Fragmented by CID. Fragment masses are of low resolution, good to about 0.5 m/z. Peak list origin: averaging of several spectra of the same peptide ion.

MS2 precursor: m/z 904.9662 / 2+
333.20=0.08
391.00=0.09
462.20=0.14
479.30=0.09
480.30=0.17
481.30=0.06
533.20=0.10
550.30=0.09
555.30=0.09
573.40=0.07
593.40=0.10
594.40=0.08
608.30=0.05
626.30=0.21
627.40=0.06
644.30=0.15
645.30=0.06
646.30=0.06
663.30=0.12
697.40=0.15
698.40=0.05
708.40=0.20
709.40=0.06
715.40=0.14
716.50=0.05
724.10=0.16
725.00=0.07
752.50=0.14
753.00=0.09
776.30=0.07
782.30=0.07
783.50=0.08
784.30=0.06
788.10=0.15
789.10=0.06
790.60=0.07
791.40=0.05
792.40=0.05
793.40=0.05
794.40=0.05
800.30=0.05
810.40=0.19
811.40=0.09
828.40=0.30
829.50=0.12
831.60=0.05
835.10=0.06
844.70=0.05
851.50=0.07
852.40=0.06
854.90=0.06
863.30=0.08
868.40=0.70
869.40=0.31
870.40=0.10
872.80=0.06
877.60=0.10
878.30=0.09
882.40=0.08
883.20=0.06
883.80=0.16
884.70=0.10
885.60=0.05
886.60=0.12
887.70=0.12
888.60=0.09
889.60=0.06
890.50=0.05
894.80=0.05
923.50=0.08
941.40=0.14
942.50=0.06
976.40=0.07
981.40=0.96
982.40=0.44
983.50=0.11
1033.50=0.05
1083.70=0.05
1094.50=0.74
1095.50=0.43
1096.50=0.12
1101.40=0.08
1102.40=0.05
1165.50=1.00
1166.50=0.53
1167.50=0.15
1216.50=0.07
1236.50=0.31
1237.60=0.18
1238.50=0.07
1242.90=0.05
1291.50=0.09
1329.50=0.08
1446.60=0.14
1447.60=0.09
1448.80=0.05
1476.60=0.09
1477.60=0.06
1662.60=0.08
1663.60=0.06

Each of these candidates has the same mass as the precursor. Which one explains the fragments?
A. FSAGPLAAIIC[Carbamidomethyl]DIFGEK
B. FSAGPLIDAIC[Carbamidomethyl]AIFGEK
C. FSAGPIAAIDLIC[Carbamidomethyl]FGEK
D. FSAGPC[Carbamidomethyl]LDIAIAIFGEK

A fits best. Compare the matched b and y ions: 24 for A, 15 for B, 19 for C and 13 for D.

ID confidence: secure
Fragment assignments:
333.20	y_3+
480.30	y_4+
593.40	y_5+
708.40	y_6+
868.40	y_7+
981.40	y_8+
1094.50	y_9+
1165.50	y_10+
1236.50	y_11+
1446.60	y_13+
724.10	y_13++
752.50	y_14++
788.10	y_15++
831.60	y_16++
573.40	b_6+
644.30	b_7+
715.40	b_8+
828.40	b_9+
941.40	b_10+
1101.40	b_11+
1216.50	b_12+
1329.50	b_13+
1476.60	b_14+
1662.60	b_16+
462.20	y_4-H2O+
555.30	b_6-H2O+
626.30	b_7-H2O+
697.40	b_8-H2O+
810.40	b_9-H2O+
923.50	b_10-H2O+
1083.70	b_11-H2O+
481.30	y_4+ iso1
627.40	b_7-H2O+ iso1
645.30	b_7+ iso1
698.40	b_8-H2O+ iso1
709.40	y_6+ iso1
716.50	b_8+ iso1
811.40	b_9-H2O+ iso1
829.50	b_9+ iso1
869.40	y_7+ iso1
942.50	b_10+ iso1
982.40	y_8+ iso1
1095.50	y_9+ iso1
1102.40	b_11+ iso1
1166.50	y_10+ iso1
1237.60	y_11+ iso1
1447.60	y_13+ iso1
1477.60	b_14+ iso1
1663.60	b_16+ iso1